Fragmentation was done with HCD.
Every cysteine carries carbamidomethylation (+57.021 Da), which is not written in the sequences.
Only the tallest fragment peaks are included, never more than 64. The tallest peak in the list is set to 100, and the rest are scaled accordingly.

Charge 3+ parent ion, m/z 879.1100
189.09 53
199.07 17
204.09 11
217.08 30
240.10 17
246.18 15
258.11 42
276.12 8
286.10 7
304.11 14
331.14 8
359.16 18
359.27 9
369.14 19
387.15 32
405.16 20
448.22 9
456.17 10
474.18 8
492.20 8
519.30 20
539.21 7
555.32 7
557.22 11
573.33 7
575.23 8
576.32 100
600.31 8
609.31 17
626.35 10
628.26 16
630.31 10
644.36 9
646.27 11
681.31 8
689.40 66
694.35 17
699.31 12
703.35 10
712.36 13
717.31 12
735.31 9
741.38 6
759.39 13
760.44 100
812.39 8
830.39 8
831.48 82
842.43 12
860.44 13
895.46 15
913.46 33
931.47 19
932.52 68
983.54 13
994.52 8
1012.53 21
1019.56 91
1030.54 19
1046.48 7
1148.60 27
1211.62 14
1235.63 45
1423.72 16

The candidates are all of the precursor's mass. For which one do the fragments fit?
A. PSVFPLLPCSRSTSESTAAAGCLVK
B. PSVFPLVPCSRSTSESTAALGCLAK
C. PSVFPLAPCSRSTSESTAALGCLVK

Candidate C. Matched fragment ions of the b and y series: 4 for A, 0 for B and 13 for C.

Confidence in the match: 98%
Interpreted peaks: [(189.09, "int. ST"), (199.07, "int. SE-H2O"), (217.08, "int. SE"), (246.18, "y2"), (258.11, "int. STS-H2O"), (276.12, "int. STS"), (286.10, "int. SES-H2O"), (304.11, "int. SES"), (359.27, "y3"), (405.16, "int. STSE"), (519.30, "y4"), (576.32, "y5"), (609.31, "y12-H2O++"), (689.40, "y6"), (703.35, "y14-H2O++"), (712.36, "y14++"), (760.44, "y7"), (831.48, "y8"), (932.52, "y9"), (1019.56, "y10"), (1148.60, "y11"), (1235.63, "y12"), (1423.72, "y14")]